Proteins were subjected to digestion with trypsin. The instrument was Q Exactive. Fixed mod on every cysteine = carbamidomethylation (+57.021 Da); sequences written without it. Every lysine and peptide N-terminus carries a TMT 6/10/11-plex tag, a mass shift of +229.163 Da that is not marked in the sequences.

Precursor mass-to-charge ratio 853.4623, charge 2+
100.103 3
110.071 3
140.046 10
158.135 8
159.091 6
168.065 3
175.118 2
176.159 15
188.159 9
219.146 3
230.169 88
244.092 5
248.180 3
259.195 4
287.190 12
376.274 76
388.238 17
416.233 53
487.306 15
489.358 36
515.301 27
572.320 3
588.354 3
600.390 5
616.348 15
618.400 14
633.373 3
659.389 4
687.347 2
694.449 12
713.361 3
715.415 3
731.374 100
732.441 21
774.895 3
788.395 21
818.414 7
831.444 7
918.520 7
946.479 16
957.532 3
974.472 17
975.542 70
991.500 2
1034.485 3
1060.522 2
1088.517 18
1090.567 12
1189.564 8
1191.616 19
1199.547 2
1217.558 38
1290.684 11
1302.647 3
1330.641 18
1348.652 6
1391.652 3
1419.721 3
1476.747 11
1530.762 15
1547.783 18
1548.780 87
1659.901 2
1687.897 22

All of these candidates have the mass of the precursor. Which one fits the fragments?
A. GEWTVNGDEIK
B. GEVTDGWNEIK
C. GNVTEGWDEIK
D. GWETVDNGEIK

Answer: B (GEVTDGWNEIK).

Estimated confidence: 99%
Interpreted peaks:
y1: 376.274
y2: 489.358
y3: 618.400
y4: 732.441
y5: 918.520
y6: 975.542
y7: 1090.567
y8: 1191.616
y9: 1290.684
y10: 1419.721
b1: 287.190
b2: 416.233
b3: 515.301
b4: 616.348
b5: 731.374
b6: 788.395
b7: 974.472
b8: 1088.517
b9: 1217.558
b10: 1330.641
y3-18: 600.390
y4-17: 715.415
y6-18: 957.532
b5-18: 713.361
b9-18: 1199.547
a1: 259.195
a2: 388.238
a3: 487.306
a4: 588.354
a7: 946.479
a8: 1060.522
a9: 1189.564
a10: 1302.647
internal-NE: 244.092
imm(W): 159.091
intact tag: 230.169